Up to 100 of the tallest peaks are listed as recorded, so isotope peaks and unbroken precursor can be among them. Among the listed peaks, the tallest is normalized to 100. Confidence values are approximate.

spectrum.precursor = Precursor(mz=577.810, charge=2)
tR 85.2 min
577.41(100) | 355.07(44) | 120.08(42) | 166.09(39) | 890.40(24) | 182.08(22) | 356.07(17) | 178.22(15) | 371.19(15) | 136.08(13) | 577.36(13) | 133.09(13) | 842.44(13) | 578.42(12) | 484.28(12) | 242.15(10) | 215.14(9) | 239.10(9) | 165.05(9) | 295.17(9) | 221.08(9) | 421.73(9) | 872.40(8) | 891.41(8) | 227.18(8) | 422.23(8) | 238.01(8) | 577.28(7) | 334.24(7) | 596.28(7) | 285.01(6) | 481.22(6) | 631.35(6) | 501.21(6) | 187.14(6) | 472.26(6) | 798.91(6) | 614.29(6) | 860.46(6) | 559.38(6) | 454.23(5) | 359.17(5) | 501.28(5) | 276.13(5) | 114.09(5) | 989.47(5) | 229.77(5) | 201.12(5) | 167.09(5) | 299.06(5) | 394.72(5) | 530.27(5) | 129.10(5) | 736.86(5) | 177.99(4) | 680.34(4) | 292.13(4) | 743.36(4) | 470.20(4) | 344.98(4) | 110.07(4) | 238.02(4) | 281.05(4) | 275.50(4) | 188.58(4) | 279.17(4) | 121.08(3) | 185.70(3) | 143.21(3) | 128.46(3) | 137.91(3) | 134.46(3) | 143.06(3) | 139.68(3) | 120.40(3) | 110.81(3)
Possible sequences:
  IQEIFQTLY [0.99]
Theoretical neutral mass: 1153.6019 Da; Matched intensity: 21%; Protein: Colorectal mutant cancer protein (MCC, P23508); Protein positions: 374-382; Organism: Homo sapiens
Explained peaks: 182.08 y1, 295.17 y2, 242.15 b2, 371.19 b3, 484.28 b4, 631.35 b5, 860.46 b7, 842.44 b7-H2O, 120.08 immonium F, 136.08 immonium Y, 121.08 immonium F isotope

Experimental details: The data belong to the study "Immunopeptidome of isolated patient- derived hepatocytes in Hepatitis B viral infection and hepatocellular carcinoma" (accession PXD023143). Sample source (organism): Homo sapiens. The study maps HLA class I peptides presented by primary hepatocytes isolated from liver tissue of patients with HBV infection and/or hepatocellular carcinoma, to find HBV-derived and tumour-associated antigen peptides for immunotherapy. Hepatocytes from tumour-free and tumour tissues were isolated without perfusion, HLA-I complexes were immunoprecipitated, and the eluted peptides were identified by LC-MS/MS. No protease digestion was performed before the peptides were measured. Acquisition: HCD on Orbitrap Fusion Lumos.